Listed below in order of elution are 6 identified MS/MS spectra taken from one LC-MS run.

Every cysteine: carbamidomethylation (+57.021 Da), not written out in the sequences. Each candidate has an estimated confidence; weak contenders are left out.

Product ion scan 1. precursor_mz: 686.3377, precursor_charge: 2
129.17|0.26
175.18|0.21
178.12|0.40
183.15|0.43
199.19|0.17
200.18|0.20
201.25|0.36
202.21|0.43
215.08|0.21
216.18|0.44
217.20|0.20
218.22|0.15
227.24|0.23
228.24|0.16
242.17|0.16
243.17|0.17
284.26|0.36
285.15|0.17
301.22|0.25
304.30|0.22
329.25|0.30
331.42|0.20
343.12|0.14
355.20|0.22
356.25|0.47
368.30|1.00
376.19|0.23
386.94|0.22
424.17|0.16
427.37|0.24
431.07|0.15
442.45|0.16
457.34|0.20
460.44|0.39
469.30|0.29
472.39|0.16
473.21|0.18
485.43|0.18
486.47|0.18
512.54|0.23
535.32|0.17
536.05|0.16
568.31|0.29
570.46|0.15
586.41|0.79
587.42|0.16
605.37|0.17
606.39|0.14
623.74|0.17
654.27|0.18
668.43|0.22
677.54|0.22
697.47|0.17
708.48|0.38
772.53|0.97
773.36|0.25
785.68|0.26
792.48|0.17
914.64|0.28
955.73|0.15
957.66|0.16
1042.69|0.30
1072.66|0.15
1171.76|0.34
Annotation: 175.18 [y1], 183.15 [b2-H2O], 201.25 [b2], 386.94 [y7^2], 472.39 [b5], 586.41 [y11^2], 677.54 [p-H2O^2], 697.47 [b7], 772.53 [y7], 773.36 [y7 iso1], 957.66 [y9], 1072.66 [y10], 1171.76 [y11]
Suggested sequence: LSVDGQPM(+15.99)NPAAR
Match confidence: 98%
Source protein: V-type ATP synthase beta chain (atpB, Q9RWG7)
Protein positions: 112-124
Protein's organism: Deinococcus radiodurans
Order not shown by the fragments: L1-S2, M8-A12

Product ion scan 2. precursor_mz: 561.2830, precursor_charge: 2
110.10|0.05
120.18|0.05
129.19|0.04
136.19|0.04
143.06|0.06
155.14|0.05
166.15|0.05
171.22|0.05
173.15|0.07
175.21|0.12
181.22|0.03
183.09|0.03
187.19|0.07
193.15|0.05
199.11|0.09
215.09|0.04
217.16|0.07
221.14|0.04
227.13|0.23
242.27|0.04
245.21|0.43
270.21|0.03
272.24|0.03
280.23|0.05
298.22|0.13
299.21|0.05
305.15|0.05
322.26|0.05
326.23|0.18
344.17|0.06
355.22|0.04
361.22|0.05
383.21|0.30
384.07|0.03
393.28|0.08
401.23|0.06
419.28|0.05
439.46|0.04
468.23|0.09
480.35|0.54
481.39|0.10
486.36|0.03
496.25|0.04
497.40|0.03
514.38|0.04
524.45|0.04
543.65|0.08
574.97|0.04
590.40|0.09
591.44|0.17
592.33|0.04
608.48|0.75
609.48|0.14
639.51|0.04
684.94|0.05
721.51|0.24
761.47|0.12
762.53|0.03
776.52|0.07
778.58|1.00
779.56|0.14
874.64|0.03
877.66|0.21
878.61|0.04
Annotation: 120.18 [Imm-F], 175.21 [y1], 217.16 [a2], 227.13 [b2-H2O], 245.21 [b2], 322.26 [y2], 326.23 [b3-H2O], 344.17 [b3], 383.21 [b4-H2O], 384.07 [b4-H2O iso1], 393.28 [y3], 401.23 [b4], 480.35 [y4], 481.39 [y4 iso1], 486.36 [a5], 496.25 [b5-H2O], 514.38 [b5], 590.40 [y5-H2O], 591.44 [y5-NH3], 592.33 [y5-NH3 iso1], 608.48 [y5], 609.48 [y5 iso1], 721.51 [y6], 761.47 [y7-NH3], 762.53 [y7-NH3 iso1], 778.58 [y7], 779.56 [y7 iso1], 877.66 [y8], 878.61 [y8 iso1]
Suggested sequence: EDVGLQSAFR
Match confidence: 99%
Source protein: DNA-directed RNA polymerase subunit beta (rpoB, Q9RVV9)
Protein positions: 47-56
Protein's organism: Deinococcus radiodurans
Order not shown by the fragments: E1-D2

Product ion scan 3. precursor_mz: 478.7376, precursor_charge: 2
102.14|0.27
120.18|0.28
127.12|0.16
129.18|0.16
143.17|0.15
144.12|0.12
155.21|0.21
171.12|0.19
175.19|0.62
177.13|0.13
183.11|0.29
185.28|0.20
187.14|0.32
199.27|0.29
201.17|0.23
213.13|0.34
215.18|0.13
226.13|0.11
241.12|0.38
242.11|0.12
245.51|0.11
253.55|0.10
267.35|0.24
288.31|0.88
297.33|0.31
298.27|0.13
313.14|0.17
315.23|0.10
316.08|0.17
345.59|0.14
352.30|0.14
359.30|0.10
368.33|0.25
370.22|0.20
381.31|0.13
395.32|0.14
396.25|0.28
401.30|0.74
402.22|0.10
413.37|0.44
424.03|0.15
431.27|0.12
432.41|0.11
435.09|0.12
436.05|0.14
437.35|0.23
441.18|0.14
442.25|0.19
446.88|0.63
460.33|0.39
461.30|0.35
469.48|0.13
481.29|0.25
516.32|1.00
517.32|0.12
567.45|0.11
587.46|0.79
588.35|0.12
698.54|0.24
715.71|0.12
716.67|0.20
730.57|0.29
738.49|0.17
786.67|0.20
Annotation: 175.19 [y1], 213.13 [a2], 241.12 [b2], 288.31 [y2], 370.22 [b3], 401.30 [y3], 402.22 [y3 iso1], 441.18 [b4], 516.32 [y4], 517.32 [y4 iso1], 587.46 [y5], 588.35 [y5 iso1]
Suggested sequence: (-17.03)-QEEADLLR
Match confidence: 99%
Source protein: Histidine utilization repressor HutC, putative (DR_0265, Q9RXP4)
Protein positions: 206-213
Protein's organism: Deinococcus radiodurans
Order not shown by the fragments: Q1-E2

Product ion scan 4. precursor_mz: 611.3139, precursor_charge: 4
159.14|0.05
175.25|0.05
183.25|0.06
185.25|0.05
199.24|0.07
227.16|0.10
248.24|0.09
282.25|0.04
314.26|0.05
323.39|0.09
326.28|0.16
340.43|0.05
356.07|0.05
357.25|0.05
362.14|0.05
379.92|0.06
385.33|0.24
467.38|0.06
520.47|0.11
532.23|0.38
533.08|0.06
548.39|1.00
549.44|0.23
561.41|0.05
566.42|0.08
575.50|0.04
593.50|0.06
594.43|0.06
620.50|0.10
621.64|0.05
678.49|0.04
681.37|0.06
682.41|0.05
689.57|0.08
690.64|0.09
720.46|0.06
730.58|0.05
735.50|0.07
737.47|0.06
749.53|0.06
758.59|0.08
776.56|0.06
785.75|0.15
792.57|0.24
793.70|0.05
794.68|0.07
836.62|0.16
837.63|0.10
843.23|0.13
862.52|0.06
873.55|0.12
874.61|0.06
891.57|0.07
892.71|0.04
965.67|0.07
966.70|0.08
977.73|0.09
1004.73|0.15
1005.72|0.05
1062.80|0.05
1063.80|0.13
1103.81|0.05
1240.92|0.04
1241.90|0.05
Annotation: 248.24 [y2], 282.25 [y5^2], 323.39 [b5^2], 357.25 [a3], 379.92 [b6^2], 385.33 [b3], 520.47 [a4], 548.39 [b4], 549.44 [b4 iso1], 620.50 [y6], 621.64 [y6 iso1], 730.58 [a6], 735.50 [y7], 758.59 [b6], 785.75 [y15^2], 792.57 [y8], 793.70 [y8 iso1], 843.23 [y16^2], 873.55 [b7], 891.57 [y9], 892.71 [y9 iso1], 1004.73 [y10], 1005.72 [y10 iso1], 1103.81 [y11], 1240.92 [y12]
Suggested sequence: RVEYPIDPTMHVLVGDGSEVTK
Match confidence: 99%
Source protein: DNA-directed RNA polymerase subunit beta' (rpoC, Q9RVW0)
Protein positions: 359-380
Protein's organism: Deinococcus radiodurans
Order not shown by the fragments: R1-E3, P8-M10, S18-V20, T21-K22

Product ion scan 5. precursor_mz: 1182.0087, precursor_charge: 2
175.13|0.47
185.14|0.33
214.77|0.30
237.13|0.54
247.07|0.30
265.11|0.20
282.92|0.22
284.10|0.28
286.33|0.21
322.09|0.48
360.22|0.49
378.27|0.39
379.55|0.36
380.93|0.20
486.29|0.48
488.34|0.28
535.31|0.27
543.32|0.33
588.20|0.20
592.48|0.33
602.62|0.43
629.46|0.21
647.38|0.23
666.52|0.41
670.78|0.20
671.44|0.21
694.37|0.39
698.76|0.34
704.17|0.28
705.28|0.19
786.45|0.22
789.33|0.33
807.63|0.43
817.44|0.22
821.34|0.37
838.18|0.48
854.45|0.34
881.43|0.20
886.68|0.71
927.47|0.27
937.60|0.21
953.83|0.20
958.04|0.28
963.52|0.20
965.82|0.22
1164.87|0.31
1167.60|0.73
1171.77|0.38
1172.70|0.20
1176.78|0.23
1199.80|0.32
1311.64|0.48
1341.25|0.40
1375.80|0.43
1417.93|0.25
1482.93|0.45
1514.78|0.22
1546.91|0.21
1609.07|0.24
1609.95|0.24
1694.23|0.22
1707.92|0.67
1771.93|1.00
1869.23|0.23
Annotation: 175.13 [y1], 237.13 [a2], 247.07 [b2-H2O], 265.11 [b2], 322.09 [y2], 360.22 [b3-H2O], 378.27 [b3], 535.31 [y5], 592.48 [b5], 666.52 [y6], 671.44 [b6-H2O], 817.44 [b7], 838.18 [y16^2 or y8], 886.68 [y17^2], 1171.77 [y11], 1172.70 [y11 iso1], 1375.80 [y13], 1546.91 [y15], 1771.93 [y17]
Suggested sequence: YTLVDPQGNFGSMDGDMAAAM(+15.99)R
Match confidence: 95%
Source protein: DNA gyrase subunit A (gyrA, Q9RT53)
Protein positions: 96-117
Protein's organism: Deinococcus radiodurans
Order not shown by the fragments: Y1-T2, V4-D5, P6-Q7, G8-N9, F10-G11, S12-D16

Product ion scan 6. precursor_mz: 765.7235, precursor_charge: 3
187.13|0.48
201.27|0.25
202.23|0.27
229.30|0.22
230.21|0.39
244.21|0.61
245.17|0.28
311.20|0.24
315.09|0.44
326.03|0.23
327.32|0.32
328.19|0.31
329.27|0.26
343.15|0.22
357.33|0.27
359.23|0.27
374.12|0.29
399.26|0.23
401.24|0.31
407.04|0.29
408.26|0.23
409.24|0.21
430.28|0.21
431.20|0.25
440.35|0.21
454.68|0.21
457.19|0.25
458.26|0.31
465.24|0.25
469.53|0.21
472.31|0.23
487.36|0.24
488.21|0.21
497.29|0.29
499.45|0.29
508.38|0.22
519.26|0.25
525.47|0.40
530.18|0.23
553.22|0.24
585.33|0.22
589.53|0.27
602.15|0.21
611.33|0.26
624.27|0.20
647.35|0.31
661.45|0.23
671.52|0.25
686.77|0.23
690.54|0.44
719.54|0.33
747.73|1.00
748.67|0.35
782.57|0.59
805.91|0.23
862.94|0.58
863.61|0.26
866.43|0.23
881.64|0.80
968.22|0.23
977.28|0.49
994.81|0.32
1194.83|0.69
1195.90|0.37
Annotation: 244.21 [b3], 343.15 [b4], 357.33 [y3-NH3], 399.26 [y11^3], 430.28 [a5], 440.35 [b5-H2O], 458.26 [b5], 487.36 [y4], 647.35 [y12^2], 782.57 [y7], 805.91 [y16^2], 862.94 [y17^2], 881.64 [y8], 968.22 [y19-H2O^2], 977.28 [y19^2], 994.81 [y9], 1194.83 [y11], 1195.90 [y11 iso1]
Suggested sequence: AGDVDLDSAASVAELVSAHLAQR
Match confidence: 99%
Source protein: Uncharacterized protein (DR_2286, Q9RS41)
Protein positions: 384-406
Protein's organism: Deinococcus radiodurans
Order not shown by the fragments: A1-D3, S8-S11, A13-E14, S17-H19, L20-R23

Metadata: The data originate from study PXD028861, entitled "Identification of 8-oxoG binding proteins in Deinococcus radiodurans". Derived from Deinococcus radiodurans R1 = ATCC 13939 = DSM 20539. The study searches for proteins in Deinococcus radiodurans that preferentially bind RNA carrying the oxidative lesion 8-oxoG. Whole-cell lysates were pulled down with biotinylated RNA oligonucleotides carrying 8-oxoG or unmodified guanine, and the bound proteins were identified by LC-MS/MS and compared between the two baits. Experimental condition: strain: R1 (ATCC 13939); material: whole-cell lysate; genotype: wild type; treatment: 8-oxoG-modified RNA bait; medium: TGY; time: harvested at OD600 0.8; extract: RNA affinity pull-down eluate. The sample was digested using trypsin. The peptide ions were fragmented by HCD. Fragment tolerance: 0.5 m/z.